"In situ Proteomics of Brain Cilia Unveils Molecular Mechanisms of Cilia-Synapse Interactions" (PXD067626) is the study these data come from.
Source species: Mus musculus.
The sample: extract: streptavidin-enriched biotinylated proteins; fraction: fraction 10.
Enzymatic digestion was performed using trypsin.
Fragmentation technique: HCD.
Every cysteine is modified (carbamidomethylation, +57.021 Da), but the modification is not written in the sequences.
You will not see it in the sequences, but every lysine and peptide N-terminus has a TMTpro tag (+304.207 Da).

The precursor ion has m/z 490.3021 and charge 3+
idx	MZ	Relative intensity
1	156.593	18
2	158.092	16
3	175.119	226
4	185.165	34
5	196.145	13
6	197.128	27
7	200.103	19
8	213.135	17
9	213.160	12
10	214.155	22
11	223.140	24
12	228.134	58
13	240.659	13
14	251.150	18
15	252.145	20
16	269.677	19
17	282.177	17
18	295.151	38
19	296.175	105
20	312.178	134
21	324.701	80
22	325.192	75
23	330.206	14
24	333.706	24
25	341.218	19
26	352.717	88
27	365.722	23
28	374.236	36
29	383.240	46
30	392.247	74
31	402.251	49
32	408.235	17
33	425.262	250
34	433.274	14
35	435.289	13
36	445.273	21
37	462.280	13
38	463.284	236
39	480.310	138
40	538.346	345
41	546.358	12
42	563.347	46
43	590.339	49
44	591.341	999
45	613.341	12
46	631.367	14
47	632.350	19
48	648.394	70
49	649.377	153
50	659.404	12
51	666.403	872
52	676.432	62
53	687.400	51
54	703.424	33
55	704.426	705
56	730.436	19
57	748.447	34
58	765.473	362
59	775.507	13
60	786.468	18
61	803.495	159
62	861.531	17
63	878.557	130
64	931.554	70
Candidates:
  SAQLVQILHR (99%)
Modified residues: only the fixed ones | Chemical formula: C59[13C]7H114N18[15N]2O17 | Calculated mass: 1467.8846 Da | Intensity explained: 85% | Bonds covered: 9 of 9 | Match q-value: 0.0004 | Neutral mass: 1467.884 Da | Peptide ends: one end was not made by the enzyme | Order not fixed by the main ion series: none
Fragment assignments:
- y2²⁺, 156.59
- y1-NH3, 158.09
- y1, 175.12
- int(LV-CO), 185.17
- int(AQ), 200.10
- y3²⁺, 213.14
- int(LV), 213.16
- int(VQ), 228.13
- int(LH), 251.15
- y4²⁺, 269.68
- y2-NH3, 295.15
- y2, 312.18
- y5-NH3²⁺, 325.19
- y5²⁺, 333.71
- int(QLV), 341.22
- y6²⁺, 383.24
- b1, 392.25
- y3-NH3, 408.24
- y3, 425.26
- a2, 435.29
- b2-H2O, 445.27
- b2, 463.28
- y4, 538.35
- a3, 563.35
- b3, 591.34
- y5-NH3, 649.38
- y5, 666.40
- a4, 676.43
- b4-NH3, 687.40
- b4, 704.43
- y6-NH3, 748.45
- y6, 765.47
- b5-NH3, 786.47
- b5, 803.50
- y7-NH3, 861.53
- y7, 878.56
- b6, 931.55